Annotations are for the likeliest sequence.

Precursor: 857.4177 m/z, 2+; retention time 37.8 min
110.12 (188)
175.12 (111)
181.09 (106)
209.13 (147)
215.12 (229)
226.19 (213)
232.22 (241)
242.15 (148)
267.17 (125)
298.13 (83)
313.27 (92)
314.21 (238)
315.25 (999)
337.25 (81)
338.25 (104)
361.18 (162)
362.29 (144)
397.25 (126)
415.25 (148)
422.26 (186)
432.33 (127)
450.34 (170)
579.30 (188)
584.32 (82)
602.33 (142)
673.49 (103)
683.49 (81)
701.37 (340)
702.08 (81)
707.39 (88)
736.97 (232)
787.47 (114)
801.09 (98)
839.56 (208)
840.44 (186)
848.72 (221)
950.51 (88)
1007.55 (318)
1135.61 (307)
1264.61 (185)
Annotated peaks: y1 175.12, y2 232.22, y3 361.18, y6 602.33, y7 673.49, y8 787.47, y9 950.51, y10 1007.55, y11 1135.61, y12 1264.61, y13++ 701.37, y14++ 736.97, y15++ 801.09, b2 242.15, b3 313.27, b4 450.34, b5 579.30, b6 707.39, y2-NH3 215.12, y4-NH3 415.25, y6-H2O 584.32, a4 422.26, y4 or b4-H2O 432.33, precursor-H2O++ 848.72, imm(H) 110.12
Shortlist: {"IQAHEQGYNAGLAEGR": "almost certain, 99%"}
Molecular formula: C72H112N24O25
Error: -1.3 ppm
Explained intensity: 60%
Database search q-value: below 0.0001
Observed mass: 1712.821 Da
Order not shown by the fragments: G11-A13

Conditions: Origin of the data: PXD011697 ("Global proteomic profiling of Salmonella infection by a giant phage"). Recorded for this sample: organism: Salmonella enterica serovar Typhimurium; material: cells; medium: M9CA medium with glucose. Proteins were cut into peptides with trypsin. Spectra were acquired on Orbitrap Fusion Lumos. Fragments were measured at unit resolution, so match them within 0.5 m/z.